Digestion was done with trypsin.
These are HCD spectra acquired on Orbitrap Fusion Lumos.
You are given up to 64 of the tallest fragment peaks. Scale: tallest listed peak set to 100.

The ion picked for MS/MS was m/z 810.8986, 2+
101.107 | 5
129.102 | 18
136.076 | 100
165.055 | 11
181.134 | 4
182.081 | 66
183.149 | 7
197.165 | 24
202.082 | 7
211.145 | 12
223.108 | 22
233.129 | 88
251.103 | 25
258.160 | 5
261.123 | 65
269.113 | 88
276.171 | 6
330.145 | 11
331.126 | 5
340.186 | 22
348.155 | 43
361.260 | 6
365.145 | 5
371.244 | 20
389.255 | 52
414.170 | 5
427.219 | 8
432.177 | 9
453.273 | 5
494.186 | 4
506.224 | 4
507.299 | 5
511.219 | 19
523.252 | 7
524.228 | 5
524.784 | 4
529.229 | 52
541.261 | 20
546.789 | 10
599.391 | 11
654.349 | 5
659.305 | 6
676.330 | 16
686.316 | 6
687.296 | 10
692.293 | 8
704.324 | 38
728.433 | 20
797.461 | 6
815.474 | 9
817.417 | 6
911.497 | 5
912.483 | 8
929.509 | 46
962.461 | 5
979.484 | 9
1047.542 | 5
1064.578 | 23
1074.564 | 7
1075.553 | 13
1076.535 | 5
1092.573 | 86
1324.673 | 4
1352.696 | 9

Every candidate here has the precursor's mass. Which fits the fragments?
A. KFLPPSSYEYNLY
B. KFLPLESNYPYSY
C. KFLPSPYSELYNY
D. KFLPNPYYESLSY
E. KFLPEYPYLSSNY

B, which is KFLPLESNYPYSY. In terms of matched b and y ions, the counts are 3 for A, 14 for B, 3 for C, 5 for D and 3 for E.

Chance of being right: 99%
Marked peaks:
m/z 101.107: a1
m/z 136.076: imm Y
m/z 182.081: y1
m/z 183.149: LP-CO internal
m/z 202.082: SN internal
m/z 211.145: LP internal
m/z 233.129: YP-CO internal
m/z 251.103: y2-H2O
m/z 258.160: b2-H2O
m/z 261.123: YP internal
m/z 269.113: y2
m/z 276.171: b2
m/z 330.145: PYS-H2O internal
m/z 331.126: ESN internal
m/z 340.186: PLE internal
m/z 348.155: PYS internal
m/z 361.260: a3
m/z 365.145: SNY internal
m/z 371.244: b3-H2O
m/z 389.255: b3
m/z 414.170: y3-H2O
m/z 427.219: PLES internal
m/z 432.177: y3
m/z 453.273: LPLE internal
m/z 494.186: ESNY internal
m/z 511.219: y4-H2O
m/z 529.229: y4
m/z 541.261: PLESN internal
m/z 546.789: b9 2+
m/z 599.391: b5
m/z 692.293: y5
m/z 704.324: PLESNY internal
m/z 728.433: b6
m/z 797.461: b7-H2O
m/z 815.474: b7
m/z 911.497: b8-H2O
m/z 912.483: b8-NH3
m/z 929.509: b8
m/z 1064.578: a9
m/z 1074.564: b9-H2O
m/z 1075.553: b9-NH3
m/z 1092.573: b9
m/z 1352.696: b11